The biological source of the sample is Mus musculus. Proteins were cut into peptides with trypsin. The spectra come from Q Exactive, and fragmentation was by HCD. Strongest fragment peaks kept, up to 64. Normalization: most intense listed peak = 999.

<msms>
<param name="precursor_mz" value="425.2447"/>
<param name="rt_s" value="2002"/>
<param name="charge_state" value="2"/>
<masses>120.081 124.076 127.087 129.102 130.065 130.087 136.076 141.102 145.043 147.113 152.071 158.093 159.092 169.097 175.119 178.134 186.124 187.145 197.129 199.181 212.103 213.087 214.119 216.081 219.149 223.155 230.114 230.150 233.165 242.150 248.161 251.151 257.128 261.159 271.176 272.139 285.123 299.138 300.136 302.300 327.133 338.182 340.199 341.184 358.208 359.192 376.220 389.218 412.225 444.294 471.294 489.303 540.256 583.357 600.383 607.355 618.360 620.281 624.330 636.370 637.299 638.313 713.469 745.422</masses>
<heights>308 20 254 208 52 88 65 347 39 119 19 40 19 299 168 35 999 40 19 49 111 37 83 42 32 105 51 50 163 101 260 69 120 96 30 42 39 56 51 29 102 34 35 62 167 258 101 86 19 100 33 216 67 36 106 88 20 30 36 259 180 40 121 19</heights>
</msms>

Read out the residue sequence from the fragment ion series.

The 2+ precursor ion, m/z 425.2447, has neutral mass 848.475 Da.

Reading the y ions from the C-terminus, with water plus a proton (19.018) as the start:
y1 147.113: +128.095 = K
y2 248.161: +101.048 = T
y3 376.220: +128.059 = Q
y4 489.303: +113.083 = L/I
y5 636.370: +147.067 = F
Remainder from the last y ion to MH+: 213.11 = possibly G + R, or N + V

These singly charged ions give only part of the sequence: {213.11}FLQTK. Read L as L or I.

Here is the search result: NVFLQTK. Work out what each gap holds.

NV accounts for the 213.11 gap (calc. 213.111).
The peptide's calculated mass is 848.476 Da.

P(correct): 99%
Marked peaks:
  120.081 imm(F)
  129.102 y1-H2O
  130.087 y1-NH3
  147.113 y1
  186.124 a2
  212.103 int(QT-H2O)
  214.119 b2
  230.114 int(QT)
  230.150 y2-H2O
  233.165 int(FL-CO)
  242.150 int(LQ)
  248.161 y2
  261.159 int(FL)
  358.208 y3-H2O
  359.192 y3-NH3
  376.220 y3
  389.218 int(FLQ)
  471.294 y4-H2O
  489.303 y4
  618.360 y5-H2O
  636.370 y5